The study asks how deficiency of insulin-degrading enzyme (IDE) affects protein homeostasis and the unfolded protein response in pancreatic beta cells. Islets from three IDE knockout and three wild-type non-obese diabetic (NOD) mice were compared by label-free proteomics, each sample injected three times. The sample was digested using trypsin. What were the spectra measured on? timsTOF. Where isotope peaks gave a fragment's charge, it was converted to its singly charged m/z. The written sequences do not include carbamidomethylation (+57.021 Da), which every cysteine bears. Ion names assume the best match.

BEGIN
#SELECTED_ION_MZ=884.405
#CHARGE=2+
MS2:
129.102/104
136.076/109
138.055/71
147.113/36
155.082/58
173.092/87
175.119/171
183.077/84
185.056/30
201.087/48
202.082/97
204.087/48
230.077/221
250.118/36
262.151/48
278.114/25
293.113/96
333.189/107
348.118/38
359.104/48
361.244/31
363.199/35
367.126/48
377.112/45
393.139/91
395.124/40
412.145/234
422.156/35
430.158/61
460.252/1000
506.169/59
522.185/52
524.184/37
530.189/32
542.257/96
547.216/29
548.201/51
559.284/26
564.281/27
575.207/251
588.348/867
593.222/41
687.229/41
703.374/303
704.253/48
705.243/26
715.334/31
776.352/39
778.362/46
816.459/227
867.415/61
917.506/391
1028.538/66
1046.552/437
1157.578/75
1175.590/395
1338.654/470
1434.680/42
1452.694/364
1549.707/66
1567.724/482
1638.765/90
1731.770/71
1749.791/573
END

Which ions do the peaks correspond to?
136.076 -> imm(Y) | 173.092 -> a2+ | 175.119 -> y1+ | 183.077 -> b2-H2O+ | 201.087 -> b2+ | 202.082 -> internal-N[+0.9840]N-CO | 230.077 -> internal-N[+0.9840]N | 250.118 -> internal-NY-CO | 262.151 -> y2+ | 278.114 -> internal-NY | 293.113 -> internal-YE | 363.199 -> y3+ | 393.139 -> internal-N[+0.9840]NY | 412.145 -> b4-H2O+ | 422.156 -> internal-YEE | 430.158 -> b4+ | 460.252 -> y4+ | 522.185 -> internal-N[+0.9840]NYE | 575.207 -> b5-H2O+ | 588.348 -> y5+ | 593.222 -> b5+ | 703.374 -> y6+ | 704.253 -> b6-H2O+ | 705.243 -> b6-NH3+ | 816.459 -> y7+ | 917.506 -> y8+ | 1028.538 -> y9-H2O+ | 1046.552 -> y9+ | 1157.578 -> y10-H2O+ | 1175.590 -> y10+ | 1338.654 -> y11+ | 1434.680 -> y12-H2O+ | 1452.694 -> y12+ | 1549.707 -> y13-H2O+ | 1567.724 -> y13+ | 1638.765 -> y14+

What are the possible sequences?
EAN[+0.9840]NYEETLDKPTSR, probable

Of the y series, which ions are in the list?
y1, y2, y3, y4, y5, y6, y7, y8, y9, y10, y11, y12, y13 and y14.

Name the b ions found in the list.
b2, b4 and b5.

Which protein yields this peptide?
Secretogranin-3 (Scg3, P47867), residues 207 to 221.